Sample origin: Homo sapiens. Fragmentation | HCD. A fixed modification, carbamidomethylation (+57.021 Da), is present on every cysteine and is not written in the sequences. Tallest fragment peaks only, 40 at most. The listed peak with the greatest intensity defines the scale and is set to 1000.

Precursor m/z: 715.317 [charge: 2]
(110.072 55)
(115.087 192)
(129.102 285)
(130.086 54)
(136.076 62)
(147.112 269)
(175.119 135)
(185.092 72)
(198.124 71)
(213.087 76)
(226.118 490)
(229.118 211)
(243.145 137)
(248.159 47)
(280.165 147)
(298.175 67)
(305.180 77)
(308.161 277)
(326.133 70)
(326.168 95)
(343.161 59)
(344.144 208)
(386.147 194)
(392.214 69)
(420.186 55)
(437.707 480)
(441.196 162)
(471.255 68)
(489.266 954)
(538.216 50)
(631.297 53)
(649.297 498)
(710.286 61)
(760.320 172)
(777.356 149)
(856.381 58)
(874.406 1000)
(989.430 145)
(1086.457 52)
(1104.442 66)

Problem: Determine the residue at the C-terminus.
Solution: K (lysine).

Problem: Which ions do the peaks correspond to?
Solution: 147.112: y1, 248.159: y2, 305.180: y3, 392.214: y4, 489.266: y5, 649.297: y6, 777.356: y7, 874.406: y8, 437.707: y8++, 989.430: y9, 213.087: b2, 326.168: b3, 441.196: b4, 129.102: y1-H2O, 130.086: y1-NH3, 471.255: y5-H2O, 760.320: y7-NH3, 1086.457: y10-H2O, 308.161: b3-H2O, 538.216: b5-H2O, 185.092: a2, 298.175: a3, 198.124: internal PQ-CO, 226.118: internal PQ, 229.118: internal ID, 343.161: internal PSGT, 344.144: internal IDD, 386.147: internal PQC

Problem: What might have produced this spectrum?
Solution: [Gln->pyro-Glu]-QTIDDPQCPSGTK
Confidence: high, 99%

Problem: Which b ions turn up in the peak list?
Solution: b2, b3 and b4.

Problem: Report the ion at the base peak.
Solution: The ion y8 gives the peak at m/z 874.406; it corresponds to the last 8 residues (PQCPSGTK), charge 1+.